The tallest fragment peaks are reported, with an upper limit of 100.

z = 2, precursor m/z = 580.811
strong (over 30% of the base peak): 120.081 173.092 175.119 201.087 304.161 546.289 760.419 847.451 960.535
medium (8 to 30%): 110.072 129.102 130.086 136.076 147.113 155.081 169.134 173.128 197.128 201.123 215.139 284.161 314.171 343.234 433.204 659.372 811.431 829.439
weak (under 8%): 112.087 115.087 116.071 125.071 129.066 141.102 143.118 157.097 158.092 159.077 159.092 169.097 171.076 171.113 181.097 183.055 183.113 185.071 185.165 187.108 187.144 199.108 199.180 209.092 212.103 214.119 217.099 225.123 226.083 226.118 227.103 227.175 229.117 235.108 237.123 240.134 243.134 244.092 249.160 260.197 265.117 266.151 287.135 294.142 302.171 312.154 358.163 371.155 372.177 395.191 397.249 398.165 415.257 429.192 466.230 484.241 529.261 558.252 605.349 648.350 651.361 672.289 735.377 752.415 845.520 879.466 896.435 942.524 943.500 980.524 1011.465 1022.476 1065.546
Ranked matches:
#1 AEISTILEER (99%)
Modifications: none; Theoretical neutral mass: 1159.6085 Da; Backbone bonds with an ion: 8 of 9; Termini: one end was not made by the enzyme
Matched peaks: 112.087 R-NH3 immonium, 158.092 y1-NH3, 173.092 a2, 173.128 internal IS-CO, 175.119 y1, 183.113 internal IS-H2O, 187.144 internal TI-CO, 197.128 internal TI-H2O, 199.180 internal IL-CO, 201.087 b2, 201.123 internal IS, 215.139 internal TI, 225.123 internal EI-H2O, 227.175 internal IL, 243.134 internal EI, 284.161 internal IST-H2O, 287.135 y2-NH3, 302.171 internal IST, 304.161 y2, 314.171 b3, 372.177 internal LEE, 415.257 internal ISTI, 433.204 y3, 484.241 b5-H2O, 529.261 y4-NH3, 546.289 y4, 659.372 y5, 760.419 y6, 829.439 y7-H2O, 847.451 y7, 942.524 y8-H2O, 960.535 y8

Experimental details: Organisms in this study: Spodoptera frugiperda and Trichoplusia ni. Sample details: strain: Sf21; material: cells; extract: tryptic peptides, high pH reversed-phase prefractionated; method: MaxQuant Andromeda peak list, HCD FTMS. Digestion protease: trypsin. Processing: isotope clusters collapsed and converted to charge 1; other peaks left as measured.